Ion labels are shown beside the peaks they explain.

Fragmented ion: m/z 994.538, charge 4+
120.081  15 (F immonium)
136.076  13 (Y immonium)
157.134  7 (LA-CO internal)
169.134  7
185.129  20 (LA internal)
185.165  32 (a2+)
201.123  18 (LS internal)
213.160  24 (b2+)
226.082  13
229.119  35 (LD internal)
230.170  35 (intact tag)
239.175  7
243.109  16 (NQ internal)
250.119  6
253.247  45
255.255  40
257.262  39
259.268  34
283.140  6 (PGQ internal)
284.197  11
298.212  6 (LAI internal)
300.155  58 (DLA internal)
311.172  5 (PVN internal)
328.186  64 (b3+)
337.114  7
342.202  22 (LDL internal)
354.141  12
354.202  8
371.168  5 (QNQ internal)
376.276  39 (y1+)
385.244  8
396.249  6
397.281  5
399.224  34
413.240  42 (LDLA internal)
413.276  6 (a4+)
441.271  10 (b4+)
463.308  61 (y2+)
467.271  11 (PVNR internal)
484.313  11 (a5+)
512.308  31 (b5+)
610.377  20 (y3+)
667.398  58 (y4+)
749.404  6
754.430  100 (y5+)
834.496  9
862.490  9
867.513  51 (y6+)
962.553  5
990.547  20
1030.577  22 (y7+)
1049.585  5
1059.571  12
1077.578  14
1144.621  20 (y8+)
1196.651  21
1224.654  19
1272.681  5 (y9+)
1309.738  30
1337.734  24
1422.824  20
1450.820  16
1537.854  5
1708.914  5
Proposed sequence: VLDLAIPVNRPGQLQSFLLSGNQNQQNYLSGFSK[+229.1629] (strong, 90%)
Elemental formula: C175[13C]4H285N48[15N]O53; Backbone bonds with an ion: 13 of 33; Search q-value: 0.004; Residues whose order the peaks leave open: V1-L2, I6-Q25

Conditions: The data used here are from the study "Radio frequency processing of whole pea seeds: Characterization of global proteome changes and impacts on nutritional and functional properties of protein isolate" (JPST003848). Sample: Lathyrus oleraceus subsp. oleraceus. Recorded for this sample: material: seed protein isolate. Protease: trypsin. The instrument was Q Exactive.